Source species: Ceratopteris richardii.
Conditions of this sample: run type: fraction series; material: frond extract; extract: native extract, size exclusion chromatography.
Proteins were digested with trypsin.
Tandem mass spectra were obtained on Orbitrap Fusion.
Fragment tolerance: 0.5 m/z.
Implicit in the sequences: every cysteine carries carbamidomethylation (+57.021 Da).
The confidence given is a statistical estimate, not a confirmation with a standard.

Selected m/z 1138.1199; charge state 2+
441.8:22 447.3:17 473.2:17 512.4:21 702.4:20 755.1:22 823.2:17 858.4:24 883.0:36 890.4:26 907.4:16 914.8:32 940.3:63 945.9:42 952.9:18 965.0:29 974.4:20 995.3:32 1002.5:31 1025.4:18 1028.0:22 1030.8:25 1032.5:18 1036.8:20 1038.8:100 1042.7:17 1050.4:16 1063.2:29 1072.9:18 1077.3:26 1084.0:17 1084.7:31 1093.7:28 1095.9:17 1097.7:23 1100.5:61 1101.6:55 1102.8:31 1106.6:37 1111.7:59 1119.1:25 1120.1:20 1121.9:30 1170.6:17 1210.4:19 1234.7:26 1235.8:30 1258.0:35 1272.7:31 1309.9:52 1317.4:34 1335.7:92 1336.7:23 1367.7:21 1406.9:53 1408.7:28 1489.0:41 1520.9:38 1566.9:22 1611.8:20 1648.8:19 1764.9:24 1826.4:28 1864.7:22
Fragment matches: b5 512.4, y6 702.4, b9 or y18(2+) 940.3, y20(2+) 1025.4, y12 1234.7, y13 1335.7, y13 iso1 1336.7, y14 1406.9, y16-H2O 1648.8
Assignment: ILVADPM(ox)LATGGTM(ox)VATIDLLK - probable
Modified residues: oxidation on M7 and oxidation on M14
Molecular formula: C100H175N23O32S2
Calculated mass: 2274.2215 Da
Precursor error: +1.6 ppm
Share of listed intensity explained: 17%
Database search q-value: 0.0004
Protein match: uracil phosphoribosyltransferase (KP509_11G004700, A0A8T2TLZ7)
Protein positions: 213-234
Protein's organism: Ceratopteris richardii
Stretches of unproven order: V3-D5, P6-L8, G11-A16, T17-K22